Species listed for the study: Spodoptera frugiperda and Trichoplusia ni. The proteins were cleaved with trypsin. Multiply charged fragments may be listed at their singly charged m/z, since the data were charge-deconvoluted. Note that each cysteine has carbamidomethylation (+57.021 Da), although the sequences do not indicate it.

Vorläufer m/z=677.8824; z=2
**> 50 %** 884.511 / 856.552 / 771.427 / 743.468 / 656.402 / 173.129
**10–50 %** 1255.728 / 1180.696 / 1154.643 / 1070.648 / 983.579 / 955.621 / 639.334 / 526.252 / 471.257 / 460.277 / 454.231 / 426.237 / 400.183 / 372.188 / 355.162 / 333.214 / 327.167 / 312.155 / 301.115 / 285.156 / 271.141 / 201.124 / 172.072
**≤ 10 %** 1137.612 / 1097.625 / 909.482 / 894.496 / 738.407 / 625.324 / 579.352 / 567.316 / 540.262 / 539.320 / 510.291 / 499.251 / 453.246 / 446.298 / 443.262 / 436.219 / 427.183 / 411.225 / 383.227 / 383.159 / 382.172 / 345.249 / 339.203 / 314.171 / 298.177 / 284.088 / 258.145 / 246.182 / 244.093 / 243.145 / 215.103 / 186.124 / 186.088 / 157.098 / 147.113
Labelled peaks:
656.402  y(6)
884.511  y(8)
771.427  y(7)
173.129  a(2)
1154.643  y(11)
471.257  b(5)
201.124  b(2)
454.231  b(5)-NH3
372.188  b(4)
983.579  y(9)
312.155  internal DPV
355.162  b(4)-NH3
285.156  internal LGN
460.277  y(4)
271.141  internal GNV
172.072  internal GN
443.262  a(5)
411.225  internal PVDV
510.291  internal PVDVV
147.113  y(1)
427.183  internal DPVD
1097.625  y(10)
246.182  y(2)
345.249  y(3)
258.145  b(3)
1137.612  y(11)-NH3
453.246  b(5)-H2O
314.171  internal VDV
215.103  internal VD
567.316  b(6)-NH3
Peptide matches:
- SLGNVIDPVDVVK [very strong, 99%]
Modified residues: none; Mass error: -0.1 ppm; Matched intensity: 58%; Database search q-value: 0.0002; Organism: Trichoplusia ni; Order taken from the database: S1-L2, P8-V9